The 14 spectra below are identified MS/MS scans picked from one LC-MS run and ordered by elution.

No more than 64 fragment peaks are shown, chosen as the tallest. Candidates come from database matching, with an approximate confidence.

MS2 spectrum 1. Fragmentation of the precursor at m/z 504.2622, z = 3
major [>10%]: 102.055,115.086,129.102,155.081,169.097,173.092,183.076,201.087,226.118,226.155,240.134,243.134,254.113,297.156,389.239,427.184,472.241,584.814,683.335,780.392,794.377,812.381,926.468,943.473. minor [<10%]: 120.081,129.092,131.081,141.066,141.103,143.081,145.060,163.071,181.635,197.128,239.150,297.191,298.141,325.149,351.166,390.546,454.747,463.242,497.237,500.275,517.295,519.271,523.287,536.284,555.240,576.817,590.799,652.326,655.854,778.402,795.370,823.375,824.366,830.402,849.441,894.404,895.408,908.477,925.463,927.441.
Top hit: EAAAPKPAEEQKEI
Probability: 90%
Next best: none
What each peak is: 102.055 a1+, 173.092 a2+, 183.076 b2-H2O+, 201.087 b2+, 240.134 int. AAP, 243.134 y2-H2O+, 254.113 b3-H2O+, 297.191 int. APK, 298.141 int. PAE, 325.149 b4-H2O+, 389.239 y3+, 427.184 int. PAEE, 472.241 y8++, 500.275 y4-NH3+, 517.295 y4+, 523.287 int. PKPAE, 536.284 y9++, 555.240 int. PAEEQ, 584.814 y10++, 652.326 int. PKPAEE, 655.854 y12++, 683.335 int. PAEEQK, 925.463 y8-H2O+, 943.473 y8+

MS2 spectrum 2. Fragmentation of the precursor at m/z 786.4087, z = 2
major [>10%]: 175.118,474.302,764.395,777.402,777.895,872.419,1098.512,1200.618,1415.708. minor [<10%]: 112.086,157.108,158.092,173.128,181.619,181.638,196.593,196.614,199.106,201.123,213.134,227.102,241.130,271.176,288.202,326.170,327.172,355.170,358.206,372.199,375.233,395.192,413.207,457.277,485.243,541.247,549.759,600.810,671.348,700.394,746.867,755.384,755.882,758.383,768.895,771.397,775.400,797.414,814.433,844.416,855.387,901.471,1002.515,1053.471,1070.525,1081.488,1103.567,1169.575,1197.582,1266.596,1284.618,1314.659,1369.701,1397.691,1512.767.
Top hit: RTNPTTSNPEVSIR
Probability: 99%
Next best: none
What each peak is: 112.086 imm(R-NH3), 157.108 y1-H2O+, 158.092 y1-NH3+, 173.128 int. SI-CO, 175.118 y1+, 199.106 int. PT, 201.123 int. SI, 227.102 int. PE, 241.130 b2-NH3+, 271.176 y2-NH3+, 288.202 y2+, 326.170 int. PEV, 355.170 b3-NH3+, 358.206 y3-NH3+, 372.199 b3+, 375.233 y3+, 457.277 y4-NH3+, 474.302 y4+, 485.243 b9++, 541.247 b10-NH3++, 549.759 b10++, 600.810 y11++, 671.348 b6+, 700.394 y6+, 758.383 b7+, 777.402 prec-H2O++, 777.895 prec-NH3++, 797.414 y7-NH3+, 814.433 y7+, 855.387 b8-NH3+, 872.419 b8+, 901.471 y8+, 1002.515 y9+, 1070.525 a10+, 1081.488 b10-NH3+, 1098.512 b10+, 1103.567 y10+, 1197.582 b11+, 1200.618 y11+, 1266.596 b12-H2O+, 1284.618 b12+, 1314.659 y12+, 1369.701 a13+, 1397.691 b13+, 1415.708 y13+

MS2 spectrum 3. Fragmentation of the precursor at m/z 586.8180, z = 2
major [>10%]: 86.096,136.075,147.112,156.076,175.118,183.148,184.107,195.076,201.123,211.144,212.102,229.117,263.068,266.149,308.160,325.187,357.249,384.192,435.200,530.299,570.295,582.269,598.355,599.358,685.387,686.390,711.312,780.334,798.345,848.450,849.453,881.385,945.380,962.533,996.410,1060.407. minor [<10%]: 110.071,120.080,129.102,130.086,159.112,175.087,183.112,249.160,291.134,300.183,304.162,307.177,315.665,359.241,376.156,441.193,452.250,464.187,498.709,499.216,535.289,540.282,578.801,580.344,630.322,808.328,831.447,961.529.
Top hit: NPIYSPGSPIK
Probability: 99%
Next best: none
What each peak is: 86.096 imm(L/I), 129.102 y1-H2O+, 130.086 y1-NH3+, 136.075 imm(Y), 147.112 y1+, 184.107 a2+, 195.076 b2-NH3+, 212.102 b2+, 307.177 b3-H2O+, 308.160 b3-NH3+, 325.187 b3+, 357.249 y3+, 452.250 int. PGSPI, 580.344 y6-H2O+, 598.355 y6+, 685.387 y7+, 848.450 y8+, 961.529 y9+
Probably mixed in: LDM[+15.9949]SEFMER, 2+, precursor 587.25. Ions: 175.118 y1+, 229.117 b2+, 304.162 y2+, 376.156 b3+, 435.200 y3+, 582.269 y4+, 711.312 y5+, 798.345 y6+, 945.380 y7+, 1060.407 y8+

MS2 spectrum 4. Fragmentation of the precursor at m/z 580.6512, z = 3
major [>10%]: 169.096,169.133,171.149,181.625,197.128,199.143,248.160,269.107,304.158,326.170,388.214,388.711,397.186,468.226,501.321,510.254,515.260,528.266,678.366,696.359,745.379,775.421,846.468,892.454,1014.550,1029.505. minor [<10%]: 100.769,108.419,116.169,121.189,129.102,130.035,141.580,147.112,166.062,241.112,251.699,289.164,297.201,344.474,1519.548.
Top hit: VVPVETTPAAPVTTETK
Probability: 90%
Next best: none
What each peak is: 129.102 y1-H2O+, 147.112 y1+, 171.149 a2+, 199.143 b2+, 248.160 y2+, 326.170 int. PVE, 388.214 y7++, 528.266 int. PVETT, 678.366 y6+, 775.421 y7+, 846.468 y8+, 1014.550 y10+

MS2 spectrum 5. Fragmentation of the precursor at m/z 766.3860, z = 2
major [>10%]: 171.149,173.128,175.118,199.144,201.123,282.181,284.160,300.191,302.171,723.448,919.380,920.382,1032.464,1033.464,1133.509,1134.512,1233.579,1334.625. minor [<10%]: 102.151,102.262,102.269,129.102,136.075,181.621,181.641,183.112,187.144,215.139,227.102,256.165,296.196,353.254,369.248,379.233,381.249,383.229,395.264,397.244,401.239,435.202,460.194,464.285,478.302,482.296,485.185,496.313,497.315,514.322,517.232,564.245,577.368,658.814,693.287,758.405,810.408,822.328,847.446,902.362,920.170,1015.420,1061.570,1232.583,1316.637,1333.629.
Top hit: VVTVTLPEEEMER
Probability: 99%
Next best: none
What each peak is: 171.149 a2+, 173.128 int. VT-CO, 175.118 y1+, 183.112 int. VT-H2O, 187.144 int. TL-CO, 199.144 b2+, 201.123 int. VT, 215.139 int. TL, 227.102 int. PE, 282.181 b3-H2O+, 284.160 int. TVT-H2O, 300.191 b3+, 302.171 int. TVT, 381.249 b4-H2O+, 401.239 int. VTVT, 435.202 y3+, 460.194 y7++, 482.296 b5-H2O+, 485.185 int. PEEE, 564.245 y4+, 693.287 y5+, 822.328 y6+, 902.362 y7-NH3+, 919.380 y7+, 1032.464 y8+, 1133.509 y9+, 1232.583 y10+, 1333.629 y11+

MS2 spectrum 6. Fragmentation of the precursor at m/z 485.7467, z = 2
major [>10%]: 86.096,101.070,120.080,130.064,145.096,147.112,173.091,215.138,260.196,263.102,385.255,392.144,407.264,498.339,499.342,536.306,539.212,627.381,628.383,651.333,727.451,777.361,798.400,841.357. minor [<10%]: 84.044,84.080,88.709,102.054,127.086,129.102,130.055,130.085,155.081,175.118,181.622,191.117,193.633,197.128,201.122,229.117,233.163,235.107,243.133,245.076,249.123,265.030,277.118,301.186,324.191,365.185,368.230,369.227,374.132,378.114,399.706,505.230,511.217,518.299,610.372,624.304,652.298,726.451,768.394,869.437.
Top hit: TAFDEFLK
Probability: 99%
Next best: none
What each peak is: 84.044 imm(E-H2O), 84.080 imm(K-NH3), 86.096 imm(L/I), 102.054 imm(E), 120.080 imm(F), 129.102 y1-H2O+, 130.085 y1-NH3+, 145.096 a2+, 147.112 y1+, 155.081 b2-H2O+, 173.091 b2+, 235.107 int. FD-CO, 245.076 int. DE, 249.123 int. EF-CO, 260.196 y2+, 263.102 int. FD, 277.118 int. EF, 374.132 int. FDE-H2O, 392.144 int. FDE, 399.706 y6++, 407.264 y3+, 505.230 int. DEFL, 518.299 y4-H2O+, 536.306 y4+, 539.212 int. FDEF, 651.333 y5+, 798.400 y6+, 869.437 y7+
Probably mixed in: ELVELPLR, 2+, precursor 484.79. Ions: 175.118 y1+, 243.133 b2+, 385.255 y3+, 498.339 y4+, 627.381 y5+, 726.451 y6+

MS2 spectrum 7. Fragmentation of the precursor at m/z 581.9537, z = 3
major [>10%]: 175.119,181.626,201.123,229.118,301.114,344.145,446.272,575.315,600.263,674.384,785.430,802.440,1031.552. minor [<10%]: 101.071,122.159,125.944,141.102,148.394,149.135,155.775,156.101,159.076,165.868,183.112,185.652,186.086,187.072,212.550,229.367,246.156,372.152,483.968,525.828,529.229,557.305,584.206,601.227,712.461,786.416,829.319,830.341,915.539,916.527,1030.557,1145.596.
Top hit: DIDANANDLQVESLAR
Probability: 99%
Next best: none
What each peak is: 101.071 imm(Q), 159.076 int. DA-CO, 175.119 y1+, 186.086 int. AN, 187.072 int. DA, 201.123 a2+, 229.118 b2+, 246.156 y2+, 301.114 int. DAN, 344.145 b3+, 372.152 int. DANA, 446.272 y4+, 529.229 b5+, 557.305 y5-H2O+, 575.315 y5+, 600.263 b6+, 674.384 y6+, 802.440 y7+, 1030.557 y9+

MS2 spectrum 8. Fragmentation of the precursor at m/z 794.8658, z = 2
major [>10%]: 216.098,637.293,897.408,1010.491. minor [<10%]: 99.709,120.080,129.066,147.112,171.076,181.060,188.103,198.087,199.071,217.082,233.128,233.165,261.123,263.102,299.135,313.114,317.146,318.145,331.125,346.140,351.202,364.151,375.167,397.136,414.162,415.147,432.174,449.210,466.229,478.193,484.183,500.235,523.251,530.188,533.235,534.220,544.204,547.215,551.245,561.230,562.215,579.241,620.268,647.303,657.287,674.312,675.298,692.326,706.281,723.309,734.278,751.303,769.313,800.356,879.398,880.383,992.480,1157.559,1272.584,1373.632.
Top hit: TNTDFLPYNGDGFK
Probability: 99%
Next best: none
What each peak is: 120.080 imm(F), 147.112 y1+, 188.103 a2+, 198.087 b2-H2O+, 199.071 b2-NH3+, 216.098 b2+, 217.082 int. TD, 233.128 int. PY-CO, 261.123 int. PY, 263.102 int. DF, 299.135 b3-H2O+, 313.114 int. NTD-H2O, 317.146 b3+, 331.125 int. NTD, 346.140 int. TDF-H2O, 351.202 y3+, 364.151 int. TDF, 375.167 int. PYN, 414.162 b4-H2O+, 415.147 b4-NH3+, 432.174 b4+, 449.210 y8++, 466.229 y4+, 478.193 int. NTDF, 523.251 y5+, 547.215 int. PYNGD, 551.245 a5+, 561.230 b5-H2O+, 562.215 b5-NH3+, 579.241 b5+, 620.268 y6-NH3+, 637.293 y6+, 674.312 b6-H2O+, 675.298 b6-NH3+, 692.326 b6+, 800.356 y7+, 879.398 y8-H2O+, 880.383 y8-NH3+, 897.408 y8+, 992.480 y9-H2O+, 1010.491 y9+, 1157.559 y10+, 1272.584 y11+, 1373.632 y12+

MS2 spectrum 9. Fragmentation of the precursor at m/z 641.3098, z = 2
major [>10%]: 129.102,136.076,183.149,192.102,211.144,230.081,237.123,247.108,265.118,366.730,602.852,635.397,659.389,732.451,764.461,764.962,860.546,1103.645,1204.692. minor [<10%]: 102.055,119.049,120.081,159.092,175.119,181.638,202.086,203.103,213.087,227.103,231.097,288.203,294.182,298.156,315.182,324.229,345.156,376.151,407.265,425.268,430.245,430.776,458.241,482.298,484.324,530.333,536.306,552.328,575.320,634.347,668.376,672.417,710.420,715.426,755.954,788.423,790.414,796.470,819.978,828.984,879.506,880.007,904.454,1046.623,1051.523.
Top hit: TEFNMEEILR
Probability: 90%
Next best: none
What each peak is: 102.055 imm(E), 120.081 imm(F), 175.119 y1+, 203.103 a2+, 213.087 b2-H2O+, 231.097 b2+, 288.203 y2+, 530.333 y4+, 790.414 y6+, 904.454 y7+, 1051.523 y8+
Probably mixed in: HHLFVPGPVNIPEPVIR, 3+, precursor 641.03. Ions: 484.324 y4+, 634.347 b5+, 710.420 y6+, 788.423 b7+

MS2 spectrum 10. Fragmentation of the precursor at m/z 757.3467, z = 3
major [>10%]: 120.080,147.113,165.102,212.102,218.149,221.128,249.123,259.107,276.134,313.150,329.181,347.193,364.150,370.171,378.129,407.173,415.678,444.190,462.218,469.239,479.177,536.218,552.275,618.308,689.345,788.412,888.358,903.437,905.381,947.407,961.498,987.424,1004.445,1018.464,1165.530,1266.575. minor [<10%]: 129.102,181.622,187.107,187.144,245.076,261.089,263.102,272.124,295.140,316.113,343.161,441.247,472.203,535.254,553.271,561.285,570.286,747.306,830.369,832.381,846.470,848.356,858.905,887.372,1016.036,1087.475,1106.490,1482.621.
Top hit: FQMEPNTGVTFDDVAGVDEAK
Probability: 99%
Next best: none
What each peak is: 120.080 imm(F), 129.102 y1-H2O+, 147.113 y1+, 212.102 int. PN, 218.149 y2+, 221.128 int. TF-CO, 245.076 int. DE, 249.123 int. TF, 259.107 b2-NH3+, 261.089 int. ME, 263.102 int. FD, 272.124 int. GVD, 276.134 b2+, 295.140 int. PNT-H2O, 313.150 int. PNT, 316.113 int. DEA, 329.181 y3-H2O+, 343.161 int. DVAG, 347.193 y3+, 364.150 int. TFD, 370.171 int. PNTG, 378.129 int. FDD, 407.173 b3+, 462.218 y4+, 469.239 int. PNTGV, 479.177 int. TFDD, 536.218 b4+, 561.285 y5+, 570.286 int. PNTGVT, 618.308 y6+, 689.345 y7+, 747.306 b6+, 788.412 y8+, 848.356 b7+, 858.905 y17-H2O++, 887.372 b8-H2O+, 888.358 b8-NH3+, 903.437 y9+, 905.381 b8+, 987.424 b9-NH3+, 1004.445 b9+, 1018.464 y10+, 1087.475 b10-H2O+, 1165.530 y11+, 1266.575 y12+, 1482.621 b13+

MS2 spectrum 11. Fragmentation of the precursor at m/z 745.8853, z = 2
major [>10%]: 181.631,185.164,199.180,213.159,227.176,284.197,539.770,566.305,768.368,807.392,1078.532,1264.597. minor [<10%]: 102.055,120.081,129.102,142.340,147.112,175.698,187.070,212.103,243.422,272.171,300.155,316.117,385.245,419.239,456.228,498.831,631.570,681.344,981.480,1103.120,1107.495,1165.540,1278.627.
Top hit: LLGEPNVSDFFPR
Probability: 99%
Next best: none
What each peak is: 102.055 imm(E), 120.081 imm(F), 187.070 int. GE, 199.180 a2+, 212.103 int. PN, 227.176 b2+, 272.171 y2+, 284.197 b3+, 300.155 int. LGE, 419.239 y3+, 539.770 y9++, 566.305 y4+, 768.368 y6+, 981.480 y8+, 1078.532 y9+, 1264.597 y11+

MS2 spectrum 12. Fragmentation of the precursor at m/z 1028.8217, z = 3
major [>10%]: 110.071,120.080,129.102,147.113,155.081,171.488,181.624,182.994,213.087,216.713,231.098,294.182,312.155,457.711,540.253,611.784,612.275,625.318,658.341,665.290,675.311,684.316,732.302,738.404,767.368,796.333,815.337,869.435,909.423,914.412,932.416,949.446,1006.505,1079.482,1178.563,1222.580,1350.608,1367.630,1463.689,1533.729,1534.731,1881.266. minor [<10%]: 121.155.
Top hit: QAEGPEHTVFVGDLAPDVTDHMLTETFK
Probability: 90%
Next best: none
What each peak is: 110.071 imm(H), 120.080 imm(F), 129.102 y1-H2O+, 147.113 y1+, 155.081 int. GP, 213.087 int. PD, 231.098 int. TE, 294.182 y2+, 312.155 int. PDV, 625.318 y5+, 665.290 int. PDVTDH, 675.311 b13-H2O++, 684.316 b13++, 732.302 b7-NH3+, 738.404 y6+, 767.368 y13++, 932.416 b9-NH3+, 949.446 b9+, 1006.505 y8+, 1079.482 b10-NH3+, 1222.580 y10+, 1350.608 b13-NH3+, 1367.630 b13+, 1463.689 b14-NH3+, 1533.729 y13+, 1534.731 b15-NH3+

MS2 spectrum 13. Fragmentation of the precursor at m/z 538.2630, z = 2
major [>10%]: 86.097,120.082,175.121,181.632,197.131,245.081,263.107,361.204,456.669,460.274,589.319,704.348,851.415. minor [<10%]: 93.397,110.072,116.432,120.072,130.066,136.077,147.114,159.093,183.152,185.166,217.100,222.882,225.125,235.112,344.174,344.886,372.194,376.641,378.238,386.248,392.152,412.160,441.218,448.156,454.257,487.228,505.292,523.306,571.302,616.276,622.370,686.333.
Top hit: [-17.0265]-QIFDEVWR
Probability: 99%
Next best: none
What each peak is: 86.097 imm(L/I), 120.082 imm(F), 159.093 imm(W), 175.121 y1+, 197.131 a2+, 225.125 b2+, 235.112 int. FD-CO, 245.081 int. DE, 263.107 int. FD, 344.174 y2-NH3+, 361.204 y2+, 372.194 b3+, 392.152 int. FDE, 460.274 y3+, 487.228 b4+, 571.302 y4-H2O+, 589.319 y4+, 616.276 b5+, 686.333 y5-H2O+, 704.348 y5+, 851.415 y6+

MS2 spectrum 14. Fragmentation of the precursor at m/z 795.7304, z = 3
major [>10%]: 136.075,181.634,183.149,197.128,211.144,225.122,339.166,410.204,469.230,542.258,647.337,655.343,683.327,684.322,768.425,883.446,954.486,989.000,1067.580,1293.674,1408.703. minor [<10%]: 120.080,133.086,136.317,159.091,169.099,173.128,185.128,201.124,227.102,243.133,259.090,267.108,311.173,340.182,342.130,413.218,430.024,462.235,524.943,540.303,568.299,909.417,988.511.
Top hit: [-17.0265]-QLNAPLEEVDPEIADIIEHEK
Probability: 99%
Next best: none
What each peak is: 169.099 int. AP, 183.149 int. PL-CO, 185.128 int. IA, 197.128 a2+, 211.144 int. PL, 225.122 b2+, 227.102 int. PE, 243.133 int. LE, 259.090 int. EE, 267.108 int. EH, 311.173 a3+, 339.166 b3+, 342.130 int. DPE, 410.204 b4+, 413.218 y3+, 469.230 y8-NH3++, 542.258 y4+, 568.299 int. PLEEV, 647.337 y11++, 655.343 y5+, 683.327 int. PLEEVD, 768.425 y6+, 883.446 y7+, 954.486 y8+, 988.511 y17++, 1067.580 y9+, 1293.674 y11+, 1408.703 y12+

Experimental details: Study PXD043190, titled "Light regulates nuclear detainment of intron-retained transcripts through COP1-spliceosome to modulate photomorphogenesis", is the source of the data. The specimen is from Arabidopsis thaliana. The study asks how light and the E3 ligase COP1 control intron retention and nuclear detainment of intron-retained transcripts through the spliceosome during Arabidopsis seedling photomorphogenesis. For this proteomics part, tagged dominant cop1-6 suppressor proteins (DCS1–DCS6) were immunoprecipitated from overexpression lines, and co-purified proteins were identified to define the DCS interactomes and their links to the spliceosome. The sample: genotype: DCS2 overexpression (YFP tag); treatment: immunoprecipitation bait DCS2 (YFP tag). The protein sample was treated with trypsin for digestion. Instrument: Orbitrap Fusion; fragmentation: HCD.